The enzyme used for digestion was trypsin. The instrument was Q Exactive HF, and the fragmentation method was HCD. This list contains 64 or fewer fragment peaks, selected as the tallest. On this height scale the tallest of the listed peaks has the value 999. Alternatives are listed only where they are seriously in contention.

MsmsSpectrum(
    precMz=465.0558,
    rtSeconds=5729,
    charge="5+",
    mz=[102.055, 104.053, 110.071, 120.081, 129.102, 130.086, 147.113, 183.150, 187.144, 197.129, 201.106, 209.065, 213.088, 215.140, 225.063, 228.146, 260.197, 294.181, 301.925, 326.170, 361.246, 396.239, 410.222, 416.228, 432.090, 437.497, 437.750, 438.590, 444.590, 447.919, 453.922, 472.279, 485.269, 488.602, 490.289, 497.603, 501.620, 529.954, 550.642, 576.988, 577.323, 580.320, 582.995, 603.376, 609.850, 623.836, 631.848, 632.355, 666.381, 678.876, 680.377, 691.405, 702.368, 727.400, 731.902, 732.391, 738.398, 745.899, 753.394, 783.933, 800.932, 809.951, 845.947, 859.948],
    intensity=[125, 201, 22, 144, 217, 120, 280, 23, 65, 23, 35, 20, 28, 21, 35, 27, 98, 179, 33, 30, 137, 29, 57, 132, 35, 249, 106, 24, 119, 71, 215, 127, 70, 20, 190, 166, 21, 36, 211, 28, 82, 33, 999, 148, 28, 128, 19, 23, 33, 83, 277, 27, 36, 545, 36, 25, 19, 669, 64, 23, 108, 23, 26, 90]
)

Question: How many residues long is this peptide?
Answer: Length: 20 residues.

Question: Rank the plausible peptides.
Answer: ARPALEDLRHSLMPMLETLK (99%)

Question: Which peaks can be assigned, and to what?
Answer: 745.899 = b13²⁺, 147.113 = y1, 680.377 = b12²⁺, 129.102 = y1-H2O, 453.922 = b12³⁺, 104.053 = immonium M, 490.289 = y4, 497.603 = b13³⁺, 603.376 = y5, 361.246 = y3, 623.836 = b11²⁺, 472.279 = y4-H2O, 102.055 = immonium E, 130.086 = y1-NH3, 260.197 = y2, 859.948 = b15²⁺, 187.144 = TL-CO internal, 753.394 = b7, 529.954 = b14³⁺, 580.320 = b10²⁺, 396.239 = b4, 228.146 = b2, 197.129 = TL-H2O internal, 110.071 = immonium H, 215.140 = TL internal

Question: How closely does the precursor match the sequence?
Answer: Using the theoretical m/z of 465.0552, one obtains an error of +1.3 ppm.

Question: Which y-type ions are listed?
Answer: y1, y2, y3, y4 and y5.

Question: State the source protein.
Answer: Apolipoprotein A-I (Apoa1, Q00623), residues 228 to 247.